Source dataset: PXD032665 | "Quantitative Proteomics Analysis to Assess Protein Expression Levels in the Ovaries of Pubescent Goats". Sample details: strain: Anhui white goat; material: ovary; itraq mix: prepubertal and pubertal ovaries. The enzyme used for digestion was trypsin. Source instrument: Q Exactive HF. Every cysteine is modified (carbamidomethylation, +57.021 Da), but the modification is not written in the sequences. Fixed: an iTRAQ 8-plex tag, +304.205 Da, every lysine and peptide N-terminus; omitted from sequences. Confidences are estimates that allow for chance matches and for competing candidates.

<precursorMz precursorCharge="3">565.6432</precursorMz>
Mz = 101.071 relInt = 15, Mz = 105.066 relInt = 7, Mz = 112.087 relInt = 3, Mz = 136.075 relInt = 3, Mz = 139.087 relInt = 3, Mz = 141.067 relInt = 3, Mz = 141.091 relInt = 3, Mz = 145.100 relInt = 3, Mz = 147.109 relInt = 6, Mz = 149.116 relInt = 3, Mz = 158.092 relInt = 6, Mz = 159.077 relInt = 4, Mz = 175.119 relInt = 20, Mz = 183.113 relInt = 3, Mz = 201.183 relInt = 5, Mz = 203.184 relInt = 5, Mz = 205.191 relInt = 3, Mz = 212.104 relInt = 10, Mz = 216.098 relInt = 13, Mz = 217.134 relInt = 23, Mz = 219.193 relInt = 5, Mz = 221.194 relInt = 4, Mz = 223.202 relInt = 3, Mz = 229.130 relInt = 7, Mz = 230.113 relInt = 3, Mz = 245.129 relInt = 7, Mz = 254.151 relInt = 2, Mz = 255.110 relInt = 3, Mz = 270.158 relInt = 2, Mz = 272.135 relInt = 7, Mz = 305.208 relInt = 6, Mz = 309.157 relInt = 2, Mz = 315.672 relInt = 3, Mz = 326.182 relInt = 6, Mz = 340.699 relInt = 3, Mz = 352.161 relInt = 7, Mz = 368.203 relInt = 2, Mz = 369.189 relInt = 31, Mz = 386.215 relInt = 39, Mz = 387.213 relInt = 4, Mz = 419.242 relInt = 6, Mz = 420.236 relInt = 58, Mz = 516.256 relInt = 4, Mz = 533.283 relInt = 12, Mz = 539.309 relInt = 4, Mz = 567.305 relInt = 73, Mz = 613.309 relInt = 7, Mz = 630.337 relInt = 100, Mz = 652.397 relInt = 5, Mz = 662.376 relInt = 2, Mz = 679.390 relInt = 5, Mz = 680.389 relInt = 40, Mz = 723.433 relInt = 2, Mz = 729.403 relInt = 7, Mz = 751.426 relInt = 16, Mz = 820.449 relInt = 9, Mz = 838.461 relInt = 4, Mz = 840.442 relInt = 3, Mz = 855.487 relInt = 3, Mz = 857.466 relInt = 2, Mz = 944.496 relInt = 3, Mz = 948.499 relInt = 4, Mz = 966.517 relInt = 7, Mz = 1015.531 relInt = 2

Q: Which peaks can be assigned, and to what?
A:
mz,ion
175.119,y(1)+
386.215,y(3)+
533.283,y(4)+
630.337,y(5)+
315.672,y(5)++
729.403,y(6)+
857.466,y(7)+
944.496,y(8)+
1015.531,y(9)+
420.236,b(1)+
567.305,b(2)+
680.389,b(3)+
751.426,b(4)+
838.461,b(5)+
966.517,b(6)+
158.092,y(1)-NH3+
272.135,y(2)-NH3+
368.203,y(3)-H2O+
369.189,y(3)-NH3+
516.256,y(4)-NH3+
613.309,y(5)-NH3+
840.442,y(7)-NH3+
662.376,b(3)-H2O+
820.449,b(5)-H2O+
948.499,b(6)-H2O+
539.309,a(2)+
652.397,a(3)+
723.433,a(4)+
141.067,int(AS-H2O)
159.077,int(AS)
212.104,int(PN)
216.098,int(SQ)
217.134,int(PF-CO)
245.129,int(PF)
101.071,immonium Q
112.087,immonium R-NH3

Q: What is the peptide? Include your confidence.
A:
- N(deam)FLASQVPFPNR (high)